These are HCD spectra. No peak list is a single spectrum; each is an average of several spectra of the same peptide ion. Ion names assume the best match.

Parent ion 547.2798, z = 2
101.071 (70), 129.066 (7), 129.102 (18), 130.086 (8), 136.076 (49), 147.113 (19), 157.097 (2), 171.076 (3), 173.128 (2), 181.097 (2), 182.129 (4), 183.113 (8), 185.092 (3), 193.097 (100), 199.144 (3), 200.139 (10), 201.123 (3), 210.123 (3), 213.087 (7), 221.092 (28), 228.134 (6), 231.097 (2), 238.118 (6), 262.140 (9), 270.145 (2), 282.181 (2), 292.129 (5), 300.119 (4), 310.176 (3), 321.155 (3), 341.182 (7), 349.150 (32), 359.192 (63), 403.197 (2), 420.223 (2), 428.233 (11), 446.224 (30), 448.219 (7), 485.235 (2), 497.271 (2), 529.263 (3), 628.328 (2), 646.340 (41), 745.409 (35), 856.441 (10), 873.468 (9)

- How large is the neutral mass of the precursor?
  The m/z less the proton mass (1.00728), all multiplied by 2, is 1092.545 Da.

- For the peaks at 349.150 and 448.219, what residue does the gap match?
  The gap is 99.069, which matches valine (V), residue mass 99.068.

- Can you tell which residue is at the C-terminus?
  K = lysine.

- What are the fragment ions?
  101.071 (immonium Q), 129.102 (y1-H2O), 130.086 (y1-NH3), 136.076 (immonium Y), 147.113 (y1), 157.097 (internal-SP-CO), 173.128 (internal-VT-CO), 183.113 (internal-VT-H2O), 185.092 (internal-SP), 193.097 (a2), 199.144 (internal-VV), 200.139 (internal-QV-CO), 201.123 (internal-VT), 213.087 (internal-PD), 221.092 (b2), 228.134 (internal-QV), 262.140 (y2), 292.129 (internal-YQ), 300.119 (internal-SPD), 321.155 (a3), 341.182 (y3-H2O), 349.150 (b3), 359.192 (y3), 420.223 (a4), 428.233 (y8-H2O 2+), 446.224 (y4), 448.219 (b4), 628.328 (y6-H2O), 646.340 (y6), 745.409 (y7), 856.441 (y8-NH3), 873.468 (y8)

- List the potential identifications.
  GYQVVTSPDK [99%]

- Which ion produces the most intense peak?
  The ion observed at m/z 193.097 is a2. It represents the first 2 residues (GY), charge 1+, minus CO.

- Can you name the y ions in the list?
  y1, y2, y3, y4, y6, y7 and y8.